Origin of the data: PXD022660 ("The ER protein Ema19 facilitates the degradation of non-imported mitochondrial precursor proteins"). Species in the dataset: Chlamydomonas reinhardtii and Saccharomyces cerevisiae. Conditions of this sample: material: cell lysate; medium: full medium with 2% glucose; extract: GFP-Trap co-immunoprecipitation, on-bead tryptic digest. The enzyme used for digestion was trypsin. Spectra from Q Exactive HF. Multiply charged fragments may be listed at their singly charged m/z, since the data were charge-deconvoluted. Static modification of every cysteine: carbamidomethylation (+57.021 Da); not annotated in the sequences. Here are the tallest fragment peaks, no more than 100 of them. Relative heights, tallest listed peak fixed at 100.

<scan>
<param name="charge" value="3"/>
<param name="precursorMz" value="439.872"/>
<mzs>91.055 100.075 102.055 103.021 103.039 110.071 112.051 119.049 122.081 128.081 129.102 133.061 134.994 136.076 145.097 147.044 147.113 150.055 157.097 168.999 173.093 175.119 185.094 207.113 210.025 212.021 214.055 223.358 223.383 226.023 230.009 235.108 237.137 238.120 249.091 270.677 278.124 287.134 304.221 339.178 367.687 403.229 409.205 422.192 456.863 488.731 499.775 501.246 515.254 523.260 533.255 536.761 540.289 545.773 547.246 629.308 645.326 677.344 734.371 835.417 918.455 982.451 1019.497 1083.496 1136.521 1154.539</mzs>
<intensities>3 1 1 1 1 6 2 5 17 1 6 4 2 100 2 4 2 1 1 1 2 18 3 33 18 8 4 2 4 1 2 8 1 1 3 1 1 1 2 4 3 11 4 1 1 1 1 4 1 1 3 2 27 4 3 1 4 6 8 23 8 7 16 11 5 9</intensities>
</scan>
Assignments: 175.119 [y1 +R], 403.229 [y3 +VE], 540.289 [y4 +H], 677.344 [y5 +H], 339.178 [y5^2], 734.371 [y6 +G], 367.687 [y6^2], 835.417 [y7 +T], 982.451 [y8 +M[Oxidation]], 1083.496 [y9 +T], 1154.539 [y10 +A], 235.108 [b2 +YA], 287.134 [y2-NH3], 523.260 [y4-NH3], 409.205 [y7-H2O^2], 918.455 [y8-CH4SO], 1019.497 [y9-CH4SO], 533.255 [y9-H2O^2], 1136.521 [y10-H2O], 207.113 [a2], 145.097 [AT-CO internal], 173.093 [AT internal], 237.137 [HV internal], 249.091 [TM[Oxidation] internal], 102.055 [imm. E], 110.071 [imm. H], 136.076 [imm. Y]
Rank 1: YATM[Oxidation]TGHHVER
Probability correct: 99%
Modifications: oxidation on M4
Molecular formula: C55H84N18O18S
Organism: Saccharomyces cerevisiae
Neutral mass: 1316.594 Da